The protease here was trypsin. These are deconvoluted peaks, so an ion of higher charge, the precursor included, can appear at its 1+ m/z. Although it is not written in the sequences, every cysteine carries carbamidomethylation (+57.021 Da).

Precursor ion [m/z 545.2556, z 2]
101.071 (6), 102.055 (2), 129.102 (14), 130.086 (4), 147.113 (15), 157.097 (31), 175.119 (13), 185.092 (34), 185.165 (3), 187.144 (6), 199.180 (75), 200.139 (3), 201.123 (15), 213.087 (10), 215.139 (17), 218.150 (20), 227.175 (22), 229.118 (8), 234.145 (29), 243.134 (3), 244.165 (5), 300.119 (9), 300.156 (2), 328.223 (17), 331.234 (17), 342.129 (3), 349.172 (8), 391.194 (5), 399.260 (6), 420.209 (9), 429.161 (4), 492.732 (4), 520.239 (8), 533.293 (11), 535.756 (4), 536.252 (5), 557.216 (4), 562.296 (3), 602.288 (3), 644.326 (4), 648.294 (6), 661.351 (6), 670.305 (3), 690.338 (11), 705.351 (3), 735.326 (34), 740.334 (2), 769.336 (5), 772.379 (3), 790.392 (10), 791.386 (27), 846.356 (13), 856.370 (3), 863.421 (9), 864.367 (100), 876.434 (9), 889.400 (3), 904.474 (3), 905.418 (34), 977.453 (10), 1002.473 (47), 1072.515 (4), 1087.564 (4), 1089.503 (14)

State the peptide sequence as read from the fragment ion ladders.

Precursor: m/z 545.2556; charge: 2+; neutral mass: 1088.497 Da.

Start at 19.018 (water plus a proton) and follow the y series from the C-terminus:
y1 147.113: +128.095 = K
y2 234.145: +87.032 = S
y3 349.172: +115.027 = D
y4 420.209: +71.037 = A
y5 533.293: +113.084 = L/I
y6 661.351: +128.058 = Q
y7 790.392: +129.041 = E
y8 905.418: +115.026 = D
y9 1002.473: +97.055 = P
What remains between the final y ion and the whole peptide (MH+)? 87.03 = S

Beginning at a proton (1.007), read the b ions from the N-terminus:
b2 185.092: +184.085 = possibly P + S
b3 300.119: +115.027 = D
b4 429.161: +129.042 = E
b5 557.216: +128.055 = Q
b6 670.305: +113.089 = L/I
b? 856.370: +186.065 = possibly W, or A + D, or E + G
Remaining mass between the last b ion and MH+ - H2O: 215.12 = possibly K + S

With a calculated mass of 1088.499 Da, SPDEQLADSK is the matched peptide. These steps cannot tell L from I.

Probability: 0.99
Peak assignments: 147.113 is y1, 234.145 is y2, 349.172 is y3, 420.209 is y4, 533.293 is y5, 661.351 is y6, 790.392 is y7, 905.418 is y8, 1002.473 is y9, 185.092 is b2, 300.119 is b3, 429.161 is b4, 557.216 is b5, 670.305 is b6, 856.370 is b8, 129.102 is y1-H2O, 130.086 is y1-NH3, 644.326 is y6-NH3, 772.379 is y7-H2O, 492.732 is y9-H2O^2, 157.097 is a2, 536.252 is prec-H2O^2, 1089.503 is prec, 300.156 is LAD internal, 342.129 is PDE internal, 101.071 is imm(Q), 102.055 is imm(E)